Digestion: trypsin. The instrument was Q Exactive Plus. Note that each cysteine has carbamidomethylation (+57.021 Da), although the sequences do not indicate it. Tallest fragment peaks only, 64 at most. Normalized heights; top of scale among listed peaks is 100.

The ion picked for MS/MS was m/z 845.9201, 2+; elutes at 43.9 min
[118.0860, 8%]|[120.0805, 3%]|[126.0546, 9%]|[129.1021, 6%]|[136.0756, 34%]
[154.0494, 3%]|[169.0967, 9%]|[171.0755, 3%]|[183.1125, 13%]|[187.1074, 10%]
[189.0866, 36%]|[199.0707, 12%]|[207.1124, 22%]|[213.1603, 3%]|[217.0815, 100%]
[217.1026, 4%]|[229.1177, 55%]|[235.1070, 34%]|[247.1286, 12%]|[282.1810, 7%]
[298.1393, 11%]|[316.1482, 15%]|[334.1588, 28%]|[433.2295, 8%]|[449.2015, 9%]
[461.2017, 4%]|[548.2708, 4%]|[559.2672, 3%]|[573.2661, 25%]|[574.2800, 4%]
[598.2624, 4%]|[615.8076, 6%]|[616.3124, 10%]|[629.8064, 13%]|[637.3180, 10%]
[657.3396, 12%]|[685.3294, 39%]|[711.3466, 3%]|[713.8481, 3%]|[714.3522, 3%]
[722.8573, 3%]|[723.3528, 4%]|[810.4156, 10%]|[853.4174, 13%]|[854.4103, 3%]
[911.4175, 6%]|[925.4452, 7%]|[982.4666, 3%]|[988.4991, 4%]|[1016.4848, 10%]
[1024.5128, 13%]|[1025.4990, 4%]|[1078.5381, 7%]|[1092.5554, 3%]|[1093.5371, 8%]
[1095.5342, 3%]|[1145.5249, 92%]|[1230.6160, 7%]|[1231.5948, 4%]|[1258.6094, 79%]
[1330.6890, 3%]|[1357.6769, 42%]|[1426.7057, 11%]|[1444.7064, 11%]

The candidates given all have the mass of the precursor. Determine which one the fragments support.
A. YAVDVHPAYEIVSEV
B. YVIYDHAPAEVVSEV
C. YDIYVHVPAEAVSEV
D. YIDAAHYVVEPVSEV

A. Matched b and y ions: 17 for A, 9 for B, 9 for C and 9 for D.

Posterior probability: 0.99
Ion assignments: {"y1": 118.0860, "immonium Y": 136.0756, "int(PA)": 169.0967, "int(VS)": 187.1074, "int(SE-CO)": 189.0866, "int(SE-H2O)": 199.0707, "a2": 207.1124, "int(IV)": 213.1603, "int(SE)": 217.0815, "y2-H2O": 229.1177, "b2": 235.1070, "y2": 247.1286, "y3-H2O": 316.1482, "y3": 334.1588, "y4": 433.2295, "b4": 449.2015, "int(PAYE)": 461.2017, "b5": 548.2708, "b10 2+": 573.2661, "b11 2+": 629.8064, "y6-H2O": 657.3396, "b6": 685.3294, "b13-H2O 2+": 713.8481, "b13-H2O 2+ iso1": 714.3522, "b13 2+": 722.8573, "b13 2+ iso1": 723.3528, "b8": 853.4174, "y9-H2O": 988.4991, "b9": 1016.4848, "b10": 1145.5249, "a11": 1230.6160, "b11": 1258.6094, "b12": 1357.6769, "b13-H2O": 1426.7057, "b13": 1444.7064}